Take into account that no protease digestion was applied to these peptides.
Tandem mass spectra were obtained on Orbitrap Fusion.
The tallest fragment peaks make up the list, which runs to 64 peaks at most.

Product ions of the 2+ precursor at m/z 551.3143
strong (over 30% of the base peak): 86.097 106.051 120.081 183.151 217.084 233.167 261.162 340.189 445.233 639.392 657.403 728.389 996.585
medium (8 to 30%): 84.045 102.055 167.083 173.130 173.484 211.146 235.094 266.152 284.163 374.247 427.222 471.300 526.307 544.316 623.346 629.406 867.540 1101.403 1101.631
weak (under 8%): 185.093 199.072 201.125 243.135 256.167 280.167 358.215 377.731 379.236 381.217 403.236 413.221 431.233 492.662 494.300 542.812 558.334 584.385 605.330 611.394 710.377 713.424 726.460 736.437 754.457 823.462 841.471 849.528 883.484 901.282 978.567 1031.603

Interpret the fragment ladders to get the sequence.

The neutral mass calculated from the precursor m/z 551.3143 and charge 2+ is 1100.614 Da.

From a start of water plus a proton (19.018), the y ions read from the C-terminal end:
y1 106.051: +87.033 = S
y2 235.094: +129.043 = E
y4 445.233: +210.139 = possibly L/I + P
y ion 728.389: +283.156 = unidentified residues
y ion 841.471: +113.082 = L/I
Remaining mass between the last y ion and MH+: 260.15 = possibly F + L/I

From the N-terminus, the b series, with one proton (1.007) as its origin:
b2 261.162: +260.155 = possibly F + L/I
b3 374.247: +113.085 = L/I
b4 471.300: +97.053 = P
b5 558.334: +87.034 = S
b6 657.403: +99.069 = V
b7 754.457: +97.054 = P
b8 867.540: +113.083 = L/I
b9 996.585: +129.045 = E
Step from the last b ion to MH+ less water: 87.03 = S

These steps get as far as <gap 260.155>LPSVPLES, leaving the gaps open. I and L are not distinguished.

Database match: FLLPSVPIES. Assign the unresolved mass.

The gap of 260.155 is FL, calculated 260.152.
The peptide's calculated mass is 1100.612 Da.

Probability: 99%
Peak assignments:
84.045: imm. E-H2O
86.097: imm. L/I
102.055: imm. E
106.051: y1
120.081: imm. F
167.083: PS-H2O internal
183.151: LP-CO internal
185.093: PS internal
211.146: LP internal
217.084: y2-H2O
233.167: a2
235.094: y2
243.135: IE internal
261.162: b2
266.152: PSV-H2O internal
284.163: PSV internal
340.189: PIE internal
374.247: b3
381.217: PSVP internal
427.222: y4-H2O
445.233: y4
471.300: b4
494.300: PSVPI internal
558.334: b5
623.346: PSVPIE internal
629.406: a6
639.392: b6-H2O
657.403: b6
710.377: y7-H2O
726.460: a7
728.389: y7
754.457: b7
823.462: y8-H2O
841.471: y8
849.528: b8-H2O
867.540: b8
978.567: b9-H2O
996.585: b9
1101.631: precursor